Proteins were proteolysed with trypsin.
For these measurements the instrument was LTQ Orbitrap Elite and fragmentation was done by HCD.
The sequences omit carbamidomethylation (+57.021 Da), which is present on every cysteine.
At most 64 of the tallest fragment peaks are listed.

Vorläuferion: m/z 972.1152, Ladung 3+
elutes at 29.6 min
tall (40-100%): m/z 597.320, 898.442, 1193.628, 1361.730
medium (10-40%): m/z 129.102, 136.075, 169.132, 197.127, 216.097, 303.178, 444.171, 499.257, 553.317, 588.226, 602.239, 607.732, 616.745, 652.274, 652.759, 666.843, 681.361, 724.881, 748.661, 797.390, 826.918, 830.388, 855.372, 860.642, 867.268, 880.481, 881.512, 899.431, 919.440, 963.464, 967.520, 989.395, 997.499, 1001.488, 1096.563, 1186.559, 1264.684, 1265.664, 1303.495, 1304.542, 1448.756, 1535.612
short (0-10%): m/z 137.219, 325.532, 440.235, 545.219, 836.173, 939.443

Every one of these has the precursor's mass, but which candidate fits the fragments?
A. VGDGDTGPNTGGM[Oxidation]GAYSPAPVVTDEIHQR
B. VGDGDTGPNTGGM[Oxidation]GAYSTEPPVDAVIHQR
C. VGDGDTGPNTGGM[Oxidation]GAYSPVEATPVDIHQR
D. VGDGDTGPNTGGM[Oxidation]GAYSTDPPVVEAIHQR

Candidate A. Number of matched b and y ions: 18 for A, 10 for B, 11 for C and 10 for D.

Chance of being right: 99%
Explained peaks: {"y10++": 597.32, "y10+": 1193.63, "y12+": 1361.73, "y7+": 898.44, "y8+": 997.50, "y12++": 681.36, "imm. Y": 136.08, "PV internal": 197.13, "y6+": 797.39, "y13+": 1448.76, "y8++": 499.26, "b5+": 444.17, "y9+": 1096.56, "NT internal": 216.10, "b17-H2O+": 1535.61, "PV-CO internal": 169.13, "y11+": 1264.68, "b7+": 602.24, "a2+": 129.10, "y18-H2O++": 963.46, "y4+": 553.32, "y2+": 303.18, "y13++": 724.88, "b6+": 545.22, "y3+": 440.24}